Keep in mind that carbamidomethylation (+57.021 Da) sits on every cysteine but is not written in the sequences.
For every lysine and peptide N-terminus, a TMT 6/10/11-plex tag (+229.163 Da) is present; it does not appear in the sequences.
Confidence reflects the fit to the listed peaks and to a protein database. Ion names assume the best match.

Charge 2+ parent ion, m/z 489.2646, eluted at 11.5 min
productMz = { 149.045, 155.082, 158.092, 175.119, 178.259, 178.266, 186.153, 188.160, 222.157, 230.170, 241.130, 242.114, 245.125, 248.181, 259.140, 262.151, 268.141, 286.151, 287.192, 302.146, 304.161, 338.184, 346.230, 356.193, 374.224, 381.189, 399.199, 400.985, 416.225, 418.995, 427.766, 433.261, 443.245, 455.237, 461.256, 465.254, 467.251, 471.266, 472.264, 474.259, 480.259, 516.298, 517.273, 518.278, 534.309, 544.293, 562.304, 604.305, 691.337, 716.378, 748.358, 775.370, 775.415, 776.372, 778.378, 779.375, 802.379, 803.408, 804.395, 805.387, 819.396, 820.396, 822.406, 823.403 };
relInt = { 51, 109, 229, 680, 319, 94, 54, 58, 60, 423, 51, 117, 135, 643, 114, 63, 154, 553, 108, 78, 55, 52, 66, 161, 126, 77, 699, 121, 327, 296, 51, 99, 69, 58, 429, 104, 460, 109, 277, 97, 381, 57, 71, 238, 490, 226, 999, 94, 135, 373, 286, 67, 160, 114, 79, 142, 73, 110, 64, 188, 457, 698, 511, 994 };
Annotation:
y1 +R: 175.12
y2 +S: 262.15
y4 +PG: 416.23
y5 +T: 517.27
y5^2+: 259.14
y6 +S: 604.31
y7 +S: 691.34
b1 +G: 287.19
b2 +S: 374.22
b3 +S: 461.26
b4 +T: 562.30
b6 +PG: 716.38
b7 +S: 803.41
y1-NH3: 158.09
y2-NH3: 245.13
y3-NH3: 302.15
y4-NH3: 399.20
b3-H2O: 443.25
b4-H2O: 544.29
a2: 346.23
a3: 433.26
a4: 534.31
a7: 775.42
p-H2O^2+: 480.26
int(PGS): 242.11
whole tag: 230.17
Candidate sequences:
1. GSSTPGSR [high, 99%]
PTMs: only the fixed ones | Molecular formula: C36[13C]4H69N12[15N]O15 | Calculated mass: 976.5141 Da | Mass error: +0.6 ppm | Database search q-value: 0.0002 | Precursor neutral mass: 976.515 Da | Residues the ladder does not order: P5-G6

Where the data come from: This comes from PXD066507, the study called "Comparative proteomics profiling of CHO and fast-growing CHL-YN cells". Taxon: Cricetulus griseus. Enzyme: trypsin. Fragmentation by HCD; spectra measured on Orbitrap Fusion Lumos.